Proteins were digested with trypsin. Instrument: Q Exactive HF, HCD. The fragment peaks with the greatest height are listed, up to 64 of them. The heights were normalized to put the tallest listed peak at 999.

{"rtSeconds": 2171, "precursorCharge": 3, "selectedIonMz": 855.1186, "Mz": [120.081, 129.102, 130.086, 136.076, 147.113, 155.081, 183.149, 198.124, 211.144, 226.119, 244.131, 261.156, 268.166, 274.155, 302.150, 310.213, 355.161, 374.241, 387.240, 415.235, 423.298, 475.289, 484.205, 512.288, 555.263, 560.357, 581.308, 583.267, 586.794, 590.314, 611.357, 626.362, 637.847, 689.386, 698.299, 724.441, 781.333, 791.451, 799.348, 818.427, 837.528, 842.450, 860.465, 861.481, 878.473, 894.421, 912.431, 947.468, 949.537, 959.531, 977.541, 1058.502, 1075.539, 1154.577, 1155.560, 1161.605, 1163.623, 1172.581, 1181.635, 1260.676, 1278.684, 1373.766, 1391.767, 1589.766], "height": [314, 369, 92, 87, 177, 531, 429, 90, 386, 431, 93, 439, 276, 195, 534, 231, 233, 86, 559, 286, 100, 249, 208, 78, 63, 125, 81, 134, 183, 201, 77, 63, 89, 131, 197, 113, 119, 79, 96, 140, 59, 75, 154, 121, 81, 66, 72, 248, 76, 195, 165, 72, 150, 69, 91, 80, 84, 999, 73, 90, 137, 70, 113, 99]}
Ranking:
1. LPGFPIVLHGSSSVPQEEVDTINK (firm)
Formula: C115H183N29O37 | Mass error: +0.4 ppm | Backbone bonds with an ion: 16 of 23 | Precursor neutral mass: 2562.334 Da | Residues the ladder does not order: L1-P2, I6-V7, G10-V14, P15-Q16
Peak labels: 120.081 [Imm-F] | 129.102 [y1-H2O] | 130.086 [y1-NH3] | 147.113 [y1] | 155.081 [int(PG)] | 183.149 [a2] | 198.124 [int(PQ-CO)] | 211.144 [b2] | 226.119 [int(PQ)] | 244.131 [y2-NH3] | 261.156 [y2] | 268.166 [b3] | 302.150 [int(PGF)] | 310.213 [int(PIV)] | 355.161 [int(PQE)] | 374.241 [y3] | 387.240 [a4] | 415.235 [b4] | 423.298 [int(PIVL)] | 475.289 [y4] | 484.205 [int(PQEE)] | 512.288 [b5] | 560.357 [int(PIVLH)] | 586.794 [y10²⁺] | 590.314 [y5] | 611.357 [int(PGFPIV)] | 637.847 [b13-H2O²⁺] | 689.386 [y6] | 698.299 [int(PQEEVD)] | 724.441 [b7] | 818.427 [y7] | 837.528 [b8] | 947.468 [y8] | 1058.502 [y9-NH3] | 1154.577 [y10-H2O] | 1155.560 [y10-NH3] | 1172.581 [y10] | 1373.766 [b14-H2O] | 1391.767 [b14] | 1589.766 [y15]